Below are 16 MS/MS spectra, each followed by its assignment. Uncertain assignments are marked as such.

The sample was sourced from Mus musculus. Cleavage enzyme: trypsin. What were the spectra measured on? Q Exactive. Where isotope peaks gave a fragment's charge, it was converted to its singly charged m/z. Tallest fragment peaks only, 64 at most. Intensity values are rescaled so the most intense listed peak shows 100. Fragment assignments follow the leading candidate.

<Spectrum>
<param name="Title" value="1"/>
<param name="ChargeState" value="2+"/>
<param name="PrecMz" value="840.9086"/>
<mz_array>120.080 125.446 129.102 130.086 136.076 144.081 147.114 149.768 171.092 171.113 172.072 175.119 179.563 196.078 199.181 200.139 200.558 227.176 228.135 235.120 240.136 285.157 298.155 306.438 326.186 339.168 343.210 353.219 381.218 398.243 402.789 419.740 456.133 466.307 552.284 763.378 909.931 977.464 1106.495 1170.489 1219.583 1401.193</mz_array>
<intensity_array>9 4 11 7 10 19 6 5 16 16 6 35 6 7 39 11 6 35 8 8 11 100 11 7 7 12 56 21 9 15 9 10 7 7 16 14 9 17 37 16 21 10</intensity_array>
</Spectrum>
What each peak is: 136.076 [Y immonium]; 171.113 [b2]; 172.072 [internal GN]; 175.119 [y1]; 199.181 [internal LL-CO]; 200.139 [internal NL-CO]; 227.176 [internal LL]; 228.135 [internal NL]; 285.157 [b3]; 326.186 [y3-NH3]; 343.210 [y3]; 381.218 [b4-NH3]; 398.243 [b4]; 763.378 [y6]; 1106.495 [y9-CH4SO]; 1170.489 [y9]; 1219.583 [y10-CH4SO]
Ranking:
#1 LGNLLEM(+15.99)MYQEPAR [60%]
#2 LGNLLEMM(+15.99)YQEPAR [35%]

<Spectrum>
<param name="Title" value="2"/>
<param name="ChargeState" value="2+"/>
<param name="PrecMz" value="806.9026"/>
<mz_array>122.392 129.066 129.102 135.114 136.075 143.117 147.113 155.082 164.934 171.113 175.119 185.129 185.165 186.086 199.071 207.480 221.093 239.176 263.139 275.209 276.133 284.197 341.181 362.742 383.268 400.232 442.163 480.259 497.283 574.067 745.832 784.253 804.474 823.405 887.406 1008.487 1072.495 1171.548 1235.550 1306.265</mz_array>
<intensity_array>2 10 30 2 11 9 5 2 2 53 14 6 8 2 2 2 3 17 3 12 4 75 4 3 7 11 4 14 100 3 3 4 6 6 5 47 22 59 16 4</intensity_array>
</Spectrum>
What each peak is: 175.119 [y1]; 199.071 [b2]; 400.232 [y3]; 442.163 [b4]; 480.259 [y4-NH3]; 497.283 [y4]
Ranking:
#1 (-17.03)-QSQDGFWKRPPQR [90%]

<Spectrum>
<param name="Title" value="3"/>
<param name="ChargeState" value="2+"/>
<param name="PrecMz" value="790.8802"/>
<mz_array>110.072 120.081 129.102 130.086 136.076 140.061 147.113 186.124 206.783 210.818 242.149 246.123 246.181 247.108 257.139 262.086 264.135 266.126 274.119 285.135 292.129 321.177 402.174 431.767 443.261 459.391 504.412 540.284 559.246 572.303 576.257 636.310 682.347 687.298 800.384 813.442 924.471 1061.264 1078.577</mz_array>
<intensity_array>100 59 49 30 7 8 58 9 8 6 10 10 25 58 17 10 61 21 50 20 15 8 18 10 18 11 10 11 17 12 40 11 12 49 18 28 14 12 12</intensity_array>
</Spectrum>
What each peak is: 110.072 [H immonium]; 120.081 [F immonium]; 129.102 [y1-H2O]; 130.086 [y1-NH3]; 136.076 [Y immonium]; 147.113 [y1]; 242.149 [internal QL]; 246.181 [y2]; 257.139 [internal FH-CO]; 262.086 [internal M(+15.99)N]; 264.135 [a2]; 266.126 [internal HQ]; 274.119 [b2-H2O]; 285.135 [internal FH]; 292.129 [b2]; 443.261 [y4-CH4SO]; 572.303 [y5-CH4SO]; 576.257 [b4]; 813.442 [y7-CH4SO]
Ranking:
#1 QYFHQLQEM(+15.99)NVK [90%]

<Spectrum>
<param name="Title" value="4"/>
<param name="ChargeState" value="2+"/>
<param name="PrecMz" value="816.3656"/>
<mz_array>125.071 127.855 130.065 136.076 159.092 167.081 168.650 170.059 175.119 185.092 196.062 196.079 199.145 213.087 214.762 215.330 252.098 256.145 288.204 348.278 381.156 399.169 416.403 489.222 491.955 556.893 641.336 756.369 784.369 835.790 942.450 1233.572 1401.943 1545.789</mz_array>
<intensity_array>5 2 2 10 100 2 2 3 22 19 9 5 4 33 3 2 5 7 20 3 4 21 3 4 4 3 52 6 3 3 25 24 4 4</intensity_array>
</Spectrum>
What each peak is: 136.076 [Y immonium]; 159.092 [W immonium]; 175.119 [y1]; 185.092 [a2]; 213.087 [b2]; 288.204 [y2]; 381.156 [b3-H2O]; 399.169 [b3]; 641.336 [y5]; 756.369 [y6]; 942.450 [y7]; 1233.572 [y9]
Ranking:
#1 DPWYQWDHSELR [99%]

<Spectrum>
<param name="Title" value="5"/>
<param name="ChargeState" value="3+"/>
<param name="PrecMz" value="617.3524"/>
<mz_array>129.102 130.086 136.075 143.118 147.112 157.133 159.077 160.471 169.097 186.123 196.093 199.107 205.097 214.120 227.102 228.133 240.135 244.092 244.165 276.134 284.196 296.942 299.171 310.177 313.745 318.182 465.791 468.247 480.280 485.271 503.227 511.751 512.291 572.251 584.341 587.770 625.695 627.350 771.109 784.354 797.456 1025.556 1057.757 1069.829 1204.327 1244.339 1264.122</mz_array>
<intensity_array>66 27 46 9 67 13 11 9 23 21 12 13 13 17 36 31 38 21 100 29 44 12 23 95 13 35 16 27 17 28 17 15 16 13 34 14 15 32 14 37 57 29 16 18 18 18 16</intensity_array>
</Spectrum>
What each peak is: 129.102 [y1-H2O]; 130.086 [y1-NH3]; 136.075 [Y immonium]; 147.112 [y1]; 159.077 [internal SA]; 169.097 [b2-H2O]; 186.123 [internal NV-CO]; 205.097 [internal FG]; 214.120 [internal NV]; 228.133 [internal LN]; 240.135 [b3-H2O]; 244.092 [internal QD]; 284.196 [internal LGL]; 299.171 [internal ALN]; 310.177 [y2]; 318.182 [internal GLF]; 468.247 [b5-NH3]; 480.280 [y4]; 485.271 [b5]; 584.341 [b6]; 627.350 [y5]; 797.456 [y7]; 1025.556 [y9]
Ranking:
#1 VSALNVLQDLGLFGLYK [99%]

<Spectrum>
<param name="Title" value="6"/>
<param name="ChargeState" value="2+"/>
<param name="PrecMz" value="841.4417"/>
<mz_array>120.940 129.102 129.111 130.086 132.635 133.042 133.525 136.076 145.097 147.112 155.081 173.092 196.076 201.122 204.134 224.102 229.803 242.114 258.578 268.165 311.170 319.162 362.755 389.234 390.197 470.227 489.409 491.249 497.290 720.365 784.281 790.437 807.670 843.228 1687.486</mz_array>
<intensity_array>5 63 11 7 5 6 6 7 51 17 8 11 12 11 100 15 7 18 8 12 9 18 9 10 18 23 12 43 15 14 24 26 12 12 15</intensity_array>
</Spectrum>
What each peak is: 129.102 [y1-H2O]; 130.086 [y1-NH3]; 145.097 [a2]; 147.112 [y1]; 155.081 [b2-H2O]; 173.092 [b2]; 201.122 [internal SL]; 204.134 [y2]; 224.102 [internal PGS-H2O]; 242.114 [internal PGS]; 319.162 [y3]; 390.197 [y4]; 470.227 [internal PGSLD]; 491.249 [y5]; 790.437 [y8]
Ranking:
#1 TAPGSLDHITVVTADGK [90%]

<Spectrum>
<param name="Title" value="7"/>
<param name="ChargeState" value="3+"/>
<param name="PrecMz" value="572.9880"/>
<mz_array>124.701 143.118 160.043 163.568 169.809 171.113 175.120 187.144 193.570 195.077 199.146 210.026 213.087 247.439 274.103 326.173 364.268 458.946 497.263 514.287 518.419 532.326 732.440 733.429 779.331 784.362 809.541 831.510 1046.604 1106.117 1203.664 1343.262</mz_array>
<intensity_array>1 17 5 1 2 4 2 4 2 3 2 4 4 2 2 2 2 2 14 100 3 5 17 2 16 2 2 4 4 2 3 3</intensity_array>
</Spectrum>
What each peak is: 143.118 [a2]; 171.113 [b2]; 175.120 [y1]; 199.146 [internal VV]; 274.103 [internal ASD]; 514.287 [b5]; 532.326 [y5]; 732.440 [y7]; 831.510 [y8]; 1203.664 [y12]
Ranking:
#1 GLETIASDVVSLASKAR [90%]

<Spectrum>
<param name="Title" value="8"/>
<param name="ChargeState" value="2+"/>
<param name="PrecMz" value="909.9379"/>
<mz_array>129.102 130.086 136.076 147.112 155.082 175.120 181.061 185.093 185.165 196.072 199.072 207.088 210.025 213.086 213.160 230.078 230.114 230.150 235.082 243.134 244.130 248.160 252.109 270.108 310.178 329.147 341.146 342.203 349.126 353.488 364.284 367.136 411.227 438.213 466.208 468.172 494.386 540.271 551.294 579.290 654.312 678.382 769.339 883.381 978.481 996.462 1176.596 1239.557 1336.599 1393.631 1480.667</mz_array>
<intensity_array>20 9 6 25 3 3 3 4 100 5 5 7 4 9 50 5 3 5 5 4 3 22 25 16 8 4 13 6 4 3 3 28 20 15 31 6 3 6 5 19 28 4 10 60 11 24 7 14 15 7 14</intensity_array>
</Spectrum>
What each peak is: 129.102 [y1-H2O]; 130.086 [y1-NH3]; 136.076 [Y immonium]; 147.112 [y1]; 235.082 [b2-NH3]; 252.109 [b2]; 310.178 [y2]; 329.147 [internal NDV]; 349.126 [b3-H2O]; 367.136 [b3]; 438.213 [a4]; 466.208 [b4]; 540.271 [y4]; 551.294 [a5]; 579.290 [b5]; 1176.596 [y11-CH4SO]
Ranking:
#1 HNDVIPTM(+15.99)AQGVTEYK [90%]

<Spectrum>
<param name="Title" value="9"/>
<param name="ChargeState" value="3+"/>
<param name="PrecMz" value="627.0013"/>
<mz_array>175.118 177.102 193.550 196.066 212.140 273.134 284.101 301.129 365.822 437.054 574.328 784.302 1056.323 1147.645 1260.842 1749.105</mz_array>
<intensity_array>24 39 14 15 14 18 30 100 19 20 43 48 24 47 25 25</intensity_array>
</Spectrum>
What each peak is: 175.118 [y1]; 273.134 [a2]; 301.129 [b2]; 574.328 [y5]; 1147.645 [y10]
Ranking:
#1 YHMATKPYTIVSSKPR [90%]

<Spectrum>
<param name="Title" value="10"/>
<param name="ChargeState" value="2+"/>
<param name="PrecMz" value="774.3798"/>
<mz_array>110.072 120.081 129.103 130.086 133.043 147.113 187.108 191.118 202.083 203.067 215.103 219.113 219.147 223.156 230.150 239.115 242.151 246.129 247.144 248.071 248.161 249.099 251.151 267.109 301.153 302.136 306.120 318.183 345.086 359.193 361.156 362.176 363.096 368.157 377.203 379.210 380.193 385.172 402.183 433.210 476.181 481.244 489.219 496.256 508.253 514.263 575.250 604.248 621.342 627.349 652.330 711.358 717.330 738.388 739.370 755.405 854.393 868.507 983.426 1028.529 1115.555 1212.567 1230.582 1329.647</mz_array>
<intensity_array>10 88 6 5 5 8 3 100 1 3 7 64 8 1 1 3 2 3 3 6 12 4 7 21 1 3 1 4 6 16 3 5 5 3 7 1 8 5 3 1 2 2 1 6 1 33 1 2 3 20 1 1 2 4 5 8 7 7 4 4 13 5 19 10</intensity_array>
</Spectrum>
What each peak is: 110.072 [H immonium]; 120.081 [F immonium]; 129.103 [y1-H2O]; 130.086 [y1-NH3]; 133.043 [C(cam) immonium]; 147.113 [y1]; 187.108 [internal VD-CO]; 191.118 [a2]; 203.067 [internal DS]; 215.103 [internal VD]; 219.113 [b2]; 223.156 [internal LH-CO]; 230.150 [y2-H2O]; 239.115 [internal HE-CO]; 242.151 [internal LQ]; 247.144 [internal FV]; 248.071 [internal SC(+57.02)]; 248.161 [y2]; 249.099 [internal HE-H2O]; 251.151 [internal LH]; 267.109 [internal HE]; 302.136 [internal VDS]; 318.183 [b3]; 345.086 [internal DSC(+57.02)-H2O]; 359.193 [y3-H2O]; 361.156 [internal SC(+57.02)L]; 363.096 [internal DSC(+57.02)]; 368.157 [internal HET]; 377.203 [y3]; 379.210 [internal QLH]; 380.193 [internal LHE]; 402.183 [internal C(+57.02)LQ]; 433.210 [b4]; 476.181 [internal DSC(+57.02)L]; 481.244 [internal LHET]; 496.256 [y4-H2O]; 508.253 [internal QLHE]; 514.263 [y4]; 627.349 [y5]; 738.388 [y6-NH3]; 755.405 [y6]; 1028.529 [y8]; 1115.555 [y9]; 1212.567 [y10-H2O]; 1230.582 [y10]; 1329.647 [y11]
Ranking:
#1 AFVDSC(+57.02)LQLHETK [99%]

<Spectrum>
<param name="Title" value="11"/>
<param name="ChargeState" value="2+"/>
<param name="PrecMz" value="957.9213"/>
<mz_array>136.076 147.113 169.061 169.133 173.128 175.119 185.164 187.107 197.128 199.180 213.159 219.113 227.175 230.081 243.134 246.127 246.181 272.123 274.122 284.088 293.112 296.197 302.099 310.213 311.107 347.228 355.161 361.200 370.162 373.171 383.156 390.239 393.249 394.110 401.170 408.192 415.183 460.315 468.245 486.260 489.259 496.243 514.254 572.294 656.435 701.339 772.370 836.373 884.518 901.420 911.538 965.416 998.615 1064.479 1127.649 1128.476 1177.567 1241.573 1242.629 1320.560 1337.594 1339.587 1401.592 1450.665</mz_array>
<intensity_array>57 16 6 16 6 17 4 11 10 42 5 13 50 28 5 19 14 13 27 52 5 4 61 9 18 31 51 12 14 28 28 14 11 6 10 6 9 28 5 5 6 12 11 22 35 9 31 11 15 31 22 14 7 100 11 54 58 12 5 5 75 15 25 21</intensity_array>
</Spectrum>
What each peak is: 136.076 [Y immonium]; 169.061 [b2-H2O]; 175.119 [y1]; 272.123 [internal GDV]; 284.088 [b3-H2O]; 302.099 [b3]; 361.200 [y2]; 373.171 [a4]; 383.156 [b4-H2O]; 401.170 [b4]; 486.260 [a5]; 489.259 [y3]; 496.243 [b5-H2O]; 514.254 [b5]; 572.294 [y4-CH4SO]; 701.339 [y5-CH4SO]; 772.370 [y6-CH4SO]; 836.373 [y6]; 901.420 [y7-CH4SO]; 965.416 [y7]; 1064.479 [y8-CH4SO]; 1128.476 [y8]; 1177.567 [y9-CH4SO]; 1241.573 [y9]; 1337.594 [y10-CH4SO]; 1401.592 [y10]
Ranking:
#1 EGDVLC(+57.02)IYEAEM(+15.99)QWR [99%]

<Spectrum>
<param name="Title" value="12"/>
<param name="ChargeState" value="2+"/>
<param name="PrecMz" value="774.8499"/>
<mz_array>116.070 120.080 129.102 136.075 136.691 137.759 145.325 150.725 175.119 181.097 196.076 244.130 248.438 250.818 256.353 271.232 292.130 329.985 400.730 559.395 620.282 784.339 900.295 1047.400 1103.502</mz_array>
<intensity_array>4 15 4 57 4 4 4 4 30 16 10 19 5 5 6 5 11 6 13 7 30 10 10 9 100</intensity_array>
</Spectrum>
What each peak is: 175.119 [y1]; 244.130 [b3]; 620.282 [y5]; 1103.502 [y10]
Ranking:
#1 SGVSDPGSLESGWDR [90%]

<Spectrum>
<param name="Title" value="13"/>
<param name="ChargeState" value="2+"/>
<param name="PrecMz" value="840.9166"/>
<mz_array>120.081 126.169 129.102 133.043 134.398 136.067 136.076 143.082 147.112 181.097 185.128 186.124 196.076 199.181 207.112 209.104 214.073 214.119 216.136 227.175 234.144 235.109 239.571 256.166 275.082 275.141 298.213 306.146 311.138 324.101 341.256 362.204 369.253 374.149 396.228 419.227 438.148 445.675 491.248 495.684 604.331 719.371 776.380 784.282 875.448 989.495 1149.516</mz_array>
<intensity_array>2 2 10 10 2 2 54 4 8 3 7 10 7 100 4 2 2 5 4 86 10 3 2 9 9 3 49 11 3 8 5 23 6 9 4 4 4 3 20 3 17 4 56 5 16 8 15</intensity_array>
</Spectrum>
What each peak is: 129.102 [y1-H2O]; 133.043 [C(cam) immonium]; 136.076 [Y immonium]; 143.082 [internal AA]; 147.112 [y1]; 185.128 [internal IA]; 186.124 [internal NV-CO]; 199.181 [a2]; 207.112 [internal AY-CO]; 214.119 [internal NV]; 216.136 [y2-H2O]; 227.175 [b2]; 234.144 [y2]; 235.109 [internal AY]; 256.166 [internal IAA]; 275.082 [internal C(+57.02)N]; 298.213 [b3]; 306.146 [internal AAY]; 324.101 [internal YC(+57.02)]; 341.256 [a4]; 362.204 [y4]; 369.253 [b4]; 374.149 [internal C(+57.02)NV]; 419.227 [internal IAAY]; 438.148 [internal YC(+57.02)N]; 491.248 [y5]; 604.331 [y6]; 776.380 [y8]; 875.448 [y9]; 989.495 [y10]; 1149.516 [y11]
Ranking:
#1 LIAAYC(+57.02)NVGDIEGASK [99%]

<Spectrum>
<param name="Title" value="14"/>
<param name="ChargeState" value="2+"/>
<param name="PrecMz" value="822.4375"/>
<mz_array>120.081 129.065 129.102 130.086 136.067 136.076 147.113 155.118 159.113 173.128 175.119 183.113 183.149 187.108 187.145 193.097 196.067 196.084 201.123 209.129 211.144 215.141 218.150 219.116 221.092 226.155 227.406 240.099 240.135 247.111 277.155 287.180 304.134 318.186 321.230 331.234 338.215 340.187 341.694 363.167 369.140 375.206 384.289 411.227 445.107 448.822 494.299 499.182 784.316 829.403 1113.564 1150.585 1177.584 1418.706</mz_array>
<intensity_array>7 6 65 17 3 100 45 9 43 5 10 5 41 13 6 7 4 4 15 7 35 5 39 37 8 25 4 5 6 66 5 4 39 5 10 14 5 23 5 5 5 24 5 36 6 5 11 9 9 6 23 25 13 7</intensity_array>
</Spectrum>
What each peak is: 129.102 [y1-H2O]; 130.086 [y1-NH3]; 136.076 [Y immonium]; 147.113 [y1]; 201.123 [y2-NH3]; 209.129 [b2-NH3]; 218.150 [y2]; 226.155 [b2]; 321.230 [b3-H2O]; 331.234 [y3]; 340.187 [internal PLE]; 411.227 [internal PLEA]; 494.299 [y4]; 499.182 [internal YGYD]; 829.403 [y7]; 1150.585 [b10]; 1418.706 [y12]
Ranking:
#1 KPLEALYGYDYLAK [90%]

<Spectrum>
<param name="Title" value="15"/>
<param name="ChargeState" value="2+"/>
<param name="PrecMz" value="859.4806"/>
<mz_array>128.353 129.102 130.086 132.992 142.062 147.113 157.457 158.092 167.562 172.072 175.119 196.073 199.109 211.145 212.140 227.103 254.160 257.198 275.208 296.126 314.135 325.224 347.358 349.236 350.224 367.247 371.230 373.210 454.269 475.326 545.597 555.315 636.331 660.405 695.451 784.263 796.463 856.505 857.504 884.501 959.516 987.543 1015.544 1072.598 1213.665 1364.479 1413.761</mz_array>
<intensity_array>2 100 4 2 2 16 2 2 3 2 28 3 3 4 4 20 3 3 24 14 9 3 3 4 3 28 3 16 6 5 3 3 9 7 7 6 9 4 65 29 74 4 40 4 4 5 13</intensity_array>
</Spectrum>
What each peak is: 158.092 [y1-NH3]; 175.119 [y1]; 371.230 [b3]; 454.269 [b4-CH4SO]; 660.405 [y6]; 856.505 [b7]; 959.516 [y9]; 1072.598 [y10]
Ranking:
#1 KELM(+15.99)KLPSDVVTSVR [90%]

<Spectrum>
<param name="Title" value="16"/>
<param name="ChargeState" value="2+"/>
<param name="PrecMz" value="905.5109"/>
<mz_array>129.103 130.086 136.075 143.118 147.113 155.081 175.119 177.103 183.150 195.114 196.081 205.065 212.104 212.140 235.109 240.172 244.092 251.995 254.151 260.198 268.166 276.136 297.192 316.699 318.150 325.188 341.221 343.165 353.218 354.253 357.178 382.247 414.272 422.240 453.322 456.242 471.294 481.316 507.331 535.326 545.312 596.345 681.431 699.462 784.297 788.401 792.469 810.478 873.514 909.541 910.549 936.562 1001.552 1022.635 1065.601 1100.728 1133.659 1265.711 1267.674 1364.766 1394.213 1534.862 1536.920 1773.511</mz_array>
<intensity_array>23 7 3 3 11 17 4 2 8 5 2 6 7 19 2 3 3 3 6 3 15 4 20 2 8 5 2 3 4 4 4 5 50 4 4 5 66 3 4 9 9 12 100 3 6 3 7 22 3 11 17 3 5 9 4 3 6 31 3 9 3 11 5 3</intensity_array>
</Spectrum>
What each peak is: 129.103 [y1-H2O]; 130.086 [y1-NH3]; 147.113 [y1]; 155.081 [internal GP]; 205.065 [internal M(+15.99)G]; 212.104 [internal GPG]; 212.140 [b2-CH4SO]; 244.092 [internal DQ]; 260.198 [y2]; 268.166 [internal PLG]; 276.136 [b2]; 318.150 [internal M(+15.99)GL]; 325.188 [internal LGPG]; 341.221 [internal QLV]; 343.165 [internal VDQ]; 357.178 [internal DQL]; 382.247 [b4-CH4SO]; 414.272 [y4]; 422.240 [internal PLGPG]; 471.294 [y5]; 481.316 [b5-CH4SO]; 535.326 [internal PLGPGI]; 545.312 [b5]; 596.345 [b6-CH4SO]; 681.431 [y7]; 788.401 [b7]; 792.469 [y8-H2O]; 810.478 [y8]; 873.514 [prec-CH4SO++]; 909.541 [y9]; 1022.635 [y10]; 1065.601 [b10-CH4SO]; 1133.659 [y11-NH3]; 1265.711 [y12]; 1364.766 [y13]
Ranking:
#1 KM(+15.99)GLVDQLVEPLGPGIK [99%]